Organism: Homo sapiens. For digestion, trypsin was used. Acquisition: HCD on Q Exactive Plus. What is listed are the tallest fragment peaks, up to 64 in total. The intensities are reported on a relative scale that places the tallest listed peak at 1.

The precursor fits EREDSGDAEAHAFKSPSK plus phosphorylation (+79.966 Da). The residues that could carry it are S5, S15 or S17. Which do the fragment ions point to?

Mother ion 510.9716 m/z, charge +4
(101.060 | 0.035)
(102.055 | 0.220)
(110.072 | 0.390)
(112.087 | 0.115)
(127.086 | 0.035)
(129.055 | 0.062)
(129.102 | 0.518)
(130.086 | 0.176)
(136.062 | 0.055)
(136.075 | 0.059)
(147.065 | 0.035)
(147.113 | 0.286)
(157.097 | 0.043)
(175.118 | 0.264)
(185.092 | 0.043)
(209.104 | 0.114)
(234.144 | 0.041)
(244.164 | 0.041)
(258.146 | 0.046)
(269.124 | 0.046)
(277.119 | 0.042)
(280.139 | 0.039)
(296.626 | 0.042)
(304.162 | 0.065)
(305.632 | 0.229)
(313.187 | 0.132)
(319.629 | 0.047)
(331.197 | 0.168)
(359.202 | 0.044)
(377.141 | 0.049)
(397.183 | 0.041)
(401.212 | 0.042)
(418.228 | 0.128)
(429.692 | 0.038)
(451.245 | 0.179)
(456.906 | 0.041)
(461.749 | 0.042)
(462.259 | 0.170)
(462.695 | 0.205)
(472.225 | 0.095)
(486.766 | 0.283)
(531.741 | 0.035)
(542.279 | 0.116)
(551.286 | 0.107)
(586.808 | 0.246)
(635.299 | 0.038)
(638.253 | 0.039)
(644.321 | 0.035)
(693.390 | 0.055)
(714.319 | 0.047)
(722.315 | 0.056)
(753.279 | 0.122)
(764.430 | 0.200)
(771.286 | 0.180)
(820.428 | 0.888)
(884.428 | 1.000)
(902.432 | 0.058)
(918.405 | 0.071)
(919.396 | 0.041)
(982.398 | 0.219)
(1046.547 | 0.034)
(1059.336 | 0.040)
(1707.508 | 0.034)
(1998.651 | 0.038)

Checked against y(9)++ at 486.766, y(11)++ at 586.808 and y(7) at 764.430: S5 fits, no fit for S15. S5 accounts for y(9)++ at 486.766, y(11)++ at 586.808 and y(7) at 764.430, which S17 cannot do. The modification is placed on S5, which gives EREDS[Phospho]GDAEAHAFKSPSK.

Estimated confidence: 99%
Fragment assignments:
ion	m/z
a(1)	102.055
imm. H	110.072
imm. R-NH3	112.087
y(1)-H2O	129.102
y(1)-NH3	130.086
y(1)	147.113
y(3)-H2O++	157.097
y(2)	234.144
b(2)-NH3	269.124
internal AHA	280.139
y(3)-H2O	313.187
y(3)	331.197
b(3)-H2O	397.183
y(4)	418.228
y(8)++	451.245
y(9)++	486.766
y(10)-H2O++	542.279
y(10)++	551.286
y(11)++	586.808
y(12)++	644.321
y(6)	693.390
y(7)	764.430
b(7)-H3PO4	771.286